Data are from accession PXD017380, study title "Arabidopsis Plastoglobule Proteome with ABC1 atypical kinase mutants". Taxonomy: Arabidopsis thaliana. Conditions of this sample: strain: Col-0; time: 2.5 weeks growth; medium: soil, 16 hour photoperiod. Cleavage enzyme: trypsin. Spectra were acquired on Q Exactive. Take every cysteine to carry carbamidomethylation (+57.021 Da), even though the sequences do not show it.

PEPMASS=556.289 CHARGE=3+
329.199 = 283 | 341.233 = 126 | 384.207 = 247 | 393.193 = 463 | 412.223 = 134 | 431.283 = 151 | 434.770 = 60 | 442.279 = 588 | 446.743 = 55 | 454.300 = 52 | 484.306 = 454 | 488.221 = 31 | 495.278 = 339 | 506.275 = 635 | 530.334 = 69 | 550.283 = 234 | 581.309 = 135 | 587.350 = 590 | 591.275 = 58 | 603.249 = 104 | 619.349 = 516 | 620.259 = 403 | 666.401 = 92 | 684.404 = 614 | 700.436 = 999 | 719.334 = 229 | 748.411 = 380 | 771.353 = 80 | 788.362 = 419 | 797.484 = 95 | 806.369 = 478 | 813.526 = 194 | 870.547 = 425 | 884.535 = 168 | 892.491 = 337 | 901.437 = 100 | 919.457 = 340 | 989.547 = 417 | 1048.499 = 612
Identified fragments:
y4: 506.275
y6-CH4SO: 684.404
b9: 1048.499
y4-CH4SO: 442.279
y5: 619.349
b7: 806.369
y3: 393.193
b7-H2O: 788.362
b5: 620.259
y6: 748.411
b8: 919.457
precursor-H2O^3+: 550.283
b6: 719.334
b5-NH3: 603.249
b8-H2O: 901.437
y7-CH4SO: 797.484
b4-NH3: 488.221
Leading candidate: KFDNDVSLEIIAM[+15.9949]R
Certainty: 99%
Close rivals: none close
Mods: oxidation on M13
Molecular formula: C72H119N19O24S
Bond coverage: 7 of 13
Residues whose order the peaks leave open: K1-D5, A12-R14